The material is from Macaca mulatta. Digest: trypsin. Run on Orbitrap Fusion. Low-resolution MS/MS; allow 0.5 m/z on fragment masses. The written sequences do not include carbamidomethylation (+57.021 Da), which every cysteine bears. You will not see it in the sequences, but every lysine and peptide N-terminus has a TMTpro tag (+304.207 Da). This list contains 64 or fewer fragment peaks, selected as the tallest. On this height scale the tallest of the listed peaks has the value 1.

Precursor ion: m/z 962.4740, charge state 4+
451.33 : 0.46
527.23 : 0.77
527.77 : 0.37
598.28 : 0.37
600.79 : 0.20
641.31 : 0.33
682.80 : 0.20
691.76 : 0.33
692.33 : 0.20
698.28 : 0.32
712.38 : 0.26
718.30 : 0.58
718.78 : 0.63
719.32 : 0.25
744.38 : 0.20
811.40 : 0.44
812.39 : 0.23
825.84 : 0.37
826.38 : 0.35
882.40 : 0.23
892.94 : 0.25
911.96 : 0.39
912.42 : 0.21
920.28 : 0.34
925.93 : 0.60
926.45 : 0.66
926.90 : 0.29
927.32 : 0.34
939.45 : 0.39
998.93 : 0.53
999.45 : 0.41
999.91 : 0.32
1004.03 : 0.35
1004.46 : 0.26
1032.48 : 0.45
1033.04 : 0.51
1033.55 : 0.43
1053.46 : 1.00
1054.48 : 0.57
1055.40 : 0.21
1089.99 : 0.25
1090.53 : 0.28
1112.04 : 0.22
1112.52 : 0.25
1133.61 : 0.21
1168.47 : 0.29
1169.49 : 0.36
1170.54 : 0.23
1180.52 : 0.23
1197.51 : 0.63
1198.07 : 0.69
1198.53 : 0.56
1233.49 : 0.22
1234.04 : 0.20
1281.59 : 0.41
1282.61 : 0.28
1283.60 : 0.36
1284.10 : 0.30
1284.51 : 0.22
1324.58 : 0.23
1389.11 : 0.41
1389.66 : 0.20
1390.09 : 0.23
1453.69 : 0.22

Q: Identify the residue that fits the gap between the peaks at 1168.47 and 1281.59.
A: The peaks are 113.12 apart, matching leucine or isoleucine (L/I) with residue mass 113.08.

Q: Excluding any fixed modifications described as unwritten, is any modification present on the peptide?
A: No modifications to list.

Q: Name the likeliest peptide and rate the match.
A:
  DFMIQGGDITAGDGTGGVSIYGETFPDENFK [firm, 99%]

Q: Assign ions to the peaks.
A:
m/z 451.33: y1
m/z 598.28: y2
m/z 712.38: y3
m/z 600.79: y7++
m/z 744.38: y10++
m/z 825.84: y11++
m/z 882.40: y12++
m/z 925.93: y13++
m/z 1004.03: y15++
m/z 1032.48: y16++
m/z 1112.04: y18++
m/z 1169.49: y19++
m/z 1198.07: y20++
m/z 1233.49: y21++
m/z 1283.60: y22++
m/z 698.28: b3
m/z 811.40: b4
m/z 939.45: b5
m/z 1168.47: b8
m/z 1281.59: b9
m/z 1453.69: b11
m/z 998.93: b18++
m/z 1180.52: b21++
m/z 1324.58: b24++
m/z 911.96: b16-H2O++
m/z 1089.99: b20-H2O++
m/z 527.23: y6++ or b7++
m/z 1053.46: y6 or b7
m/z 812.39: b4 iso1
m/z 1282.61: b9 iso1

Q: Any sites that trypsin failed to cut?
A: No, none.

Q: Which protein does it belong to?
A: Peptidyl-prolyl cis-trans isomerase (PPIC, F7BC33), residues 93 to 123; the same sequence is also encoded elsewhere (other genes: 1).

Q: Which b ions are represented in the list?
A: b3, b4, b5, b8, b9, b11, b18, b21 and b24.

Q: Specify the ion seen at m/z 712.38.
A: The m/z 712.38 peak is y3, meaning the last 3 residues (NFK), charge 1+.